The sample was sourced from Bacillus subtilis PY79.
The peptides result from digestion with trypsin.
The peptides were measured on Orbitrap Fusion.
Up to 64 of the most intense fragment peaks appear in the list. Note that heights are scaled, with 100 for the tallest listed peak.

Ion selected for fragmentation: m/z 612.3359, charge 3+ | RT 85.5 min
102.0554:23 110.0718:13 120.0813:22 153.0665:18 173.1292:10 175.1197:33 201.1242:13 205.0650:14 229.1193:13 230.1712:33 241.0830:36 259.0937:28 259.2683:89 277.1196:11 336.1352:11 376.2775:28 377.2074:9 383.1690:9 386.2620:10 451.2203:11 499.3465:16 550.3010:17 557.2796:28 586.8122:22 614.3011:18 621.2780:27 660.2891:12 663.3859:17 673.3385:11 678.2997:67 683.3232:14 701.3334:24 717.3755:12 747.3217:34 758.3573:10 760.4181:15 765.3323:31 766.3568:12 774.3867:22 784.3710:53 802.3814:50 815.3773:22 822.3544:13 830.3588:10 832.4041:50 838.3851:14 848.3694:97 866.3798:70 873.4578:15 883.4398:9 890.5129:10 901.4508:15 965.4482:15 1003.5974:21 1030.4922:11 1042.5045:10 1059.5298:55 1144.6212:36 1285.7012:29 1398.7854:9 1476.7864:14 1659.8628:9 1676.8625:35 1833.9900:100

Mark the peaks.
175.1197	y1
550.3010	y4
663.3859	y5
890.5129	y7
1003.5974	y8
1476.7864	y12
717.3755	b4
832.4041	b5
1059.5298	b7
586.8122	b8 2+
1285.7012	b9
1398.7854	b10
815.3773	b5-NH3
1042.5045	b7-NH3
102.0554	immonium E
120.0813	immonium F
230.1712	intact tag

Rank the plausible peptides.
(tmt)-ESRDDLNIILFDR [0.99]

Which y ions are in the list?
y1, y4, y5, y7, y8 and y12.

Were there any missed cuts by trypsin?
Yes, 1; the enzyme did not cut after R3.